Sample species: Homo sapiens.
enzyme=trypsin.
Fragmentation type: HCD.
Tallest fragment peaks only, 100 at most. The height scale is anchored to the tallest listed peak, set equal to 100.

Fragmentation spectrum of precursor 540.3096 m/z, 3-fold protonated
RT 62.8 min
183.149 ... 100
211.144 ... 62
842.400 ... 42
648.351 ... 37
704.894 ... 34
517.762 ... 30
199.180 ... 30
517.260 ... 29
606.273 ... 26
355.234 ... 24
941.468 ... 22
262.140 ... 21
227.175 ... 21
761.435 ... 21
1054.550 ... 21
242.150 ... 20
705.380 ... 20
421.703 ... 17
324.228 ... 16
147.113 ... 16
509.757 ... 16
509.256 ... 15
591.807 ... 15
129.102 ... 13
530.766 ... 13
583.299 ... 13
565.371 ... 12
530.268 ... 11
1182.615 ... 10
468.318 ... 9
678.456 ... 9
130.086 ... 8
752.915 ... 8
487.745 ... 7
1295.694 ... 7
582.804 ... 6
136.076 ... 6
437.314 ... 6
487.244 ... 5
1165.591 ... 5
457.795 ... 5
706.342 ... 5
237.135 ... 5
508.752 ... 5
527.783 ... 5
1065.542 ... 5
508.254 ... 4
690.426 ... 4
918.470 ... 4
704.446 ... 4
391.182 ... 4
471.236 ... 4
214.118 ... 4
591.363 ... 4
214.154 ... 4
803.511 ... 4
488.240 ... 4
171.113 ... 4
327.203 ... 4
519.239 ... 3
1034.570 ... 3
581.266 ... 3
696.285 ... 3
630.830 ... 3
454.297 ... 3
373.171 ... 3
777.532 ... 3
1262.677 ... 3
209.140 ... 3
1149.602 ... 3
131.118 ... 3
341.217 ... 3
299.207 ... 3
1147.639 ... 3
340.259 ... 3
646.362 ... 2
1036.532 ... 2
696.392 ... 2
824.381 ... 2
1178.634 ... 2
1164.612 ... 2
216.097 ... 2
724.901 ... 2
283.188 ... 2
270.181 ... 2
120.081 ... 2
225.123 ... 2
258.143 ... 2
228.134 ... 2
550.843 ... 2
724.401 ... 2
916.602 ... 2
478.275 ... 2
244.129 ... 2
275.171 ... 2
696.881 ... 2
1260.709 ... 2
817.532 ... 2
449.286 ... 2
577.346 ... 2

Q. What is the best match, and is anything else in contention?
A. PLILQLVHVSQEDK (very strong, 99%)

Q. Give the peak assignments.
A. 129.10 y1-H2O | 130.09 y1-NH3 | 147.11 y1 | 183.15 a2 | 199.18 LI-CO internal | 209.14 VH-CO internal | 211.14 b2 | 214.15 LQ-CO internal | 216.10 SQ internal | 227.18 LI internal | 237.14 VH internal | 242.15 LQ internal | 244.13 y2-H2O | 262.14 y2 | 324.23 b3 | 340.26 LIL internal | 341.22 QLV internal | 355.23 ILQ internal | 373.17 y3-H2O | 391.18 y3 | 421.70 y7++ | 437.31 b4 | 449.29 b8-NH3++ | 454.30 LQLV internal | 457.80 b8++ | 468.32 LILQ internal | 471.24 y8++ | 478.28 QLVH internal | 519.24 y4 | 527.78 y9++ | 550.84 b10++ | 565.37 b5 | 582.80 y10-H2O++ | 583.30 y10-NH3++ | 591.81 y10++ | 606.27 y5 | 648.35 y11++ | 678.46 b6 | 704.89 y12++ | 752.92 y13-NH3++ | 761.44 y13++ | 842.40 y7 | 941.47 y8 | 1054.55 y9 | 1165.59 y10-NH3 | 1182.62 y10 | 1295.69 y11

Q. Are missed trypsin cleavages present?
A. Missed cleavages: none.

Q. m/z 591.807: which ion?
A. Ion y10++ is the peak at m/z 591.807: the last 10 residues (QLVHVSQEDK), charge 2+.